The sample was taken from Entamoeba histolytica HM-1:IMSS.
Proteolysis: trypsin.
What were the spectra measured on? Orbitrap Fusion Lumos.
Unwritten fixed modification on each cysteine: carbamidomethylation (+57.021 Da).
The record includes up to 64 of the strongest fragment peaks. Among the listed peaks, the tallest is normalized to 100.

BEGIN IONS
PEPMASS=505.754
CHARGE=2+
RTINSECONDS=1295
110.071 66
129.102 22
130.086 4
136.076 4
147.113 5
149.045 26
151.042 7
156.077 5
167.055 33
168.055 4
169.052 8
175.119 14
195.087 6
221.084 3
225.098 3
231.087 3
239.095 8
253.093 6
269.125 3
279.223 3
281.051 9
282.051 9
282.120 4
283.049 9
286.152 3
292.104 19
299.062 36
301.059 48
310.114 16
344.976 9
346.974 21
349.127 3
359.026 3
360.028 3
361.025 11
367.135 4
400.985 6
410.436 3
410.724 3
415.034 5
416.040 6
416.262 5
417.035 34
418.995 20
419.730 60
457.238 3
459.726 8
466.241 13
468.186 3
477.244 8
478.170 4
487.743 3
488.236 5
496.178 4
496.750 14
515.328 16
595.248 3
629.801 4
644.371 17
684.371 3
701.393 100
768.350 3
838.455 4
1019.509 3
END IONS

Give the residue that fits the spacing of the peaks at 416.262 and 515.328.
The residue matching the gap of 99.066 is valine (V), residue mass 99.068.

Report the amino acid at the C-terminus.
Arginine (R).

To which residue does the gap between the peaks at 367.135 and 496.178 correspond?
The residue matching the gap of 129.043 is glutamate (E), residue mass 129.043.

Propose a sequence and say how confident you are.
#1 GDHGEVLQR (confidence 0.99)

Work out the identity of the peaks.
  110.071 immonium H
  175.119 y1
  195.087 int(HG)
  225.098 int(DH-CO)
  253.093 int(DH)
  282.120 a3
  286.152 y2-NH3
  292.104 b3-H2O
  310.114 b3
  349.127 b4-H2O
  367.135 b4
  410.724 y7-H2O++
  416.262 y3
  419.730 y7++
  468.186 a5
  477.244 y8++
  478.170 b5-H2O
  496.178 b5
  496.750 p-H2O++
  515.328 y4
  595.248 b6
  644.371 y5
  684.371 y6-NH3
  701.393 y6
  838.455 y7

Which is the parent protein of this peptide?
Elongation factor 2 (EHI_166810, B1N306), residues 261 to 269; it is shared, with other genes numbering 2.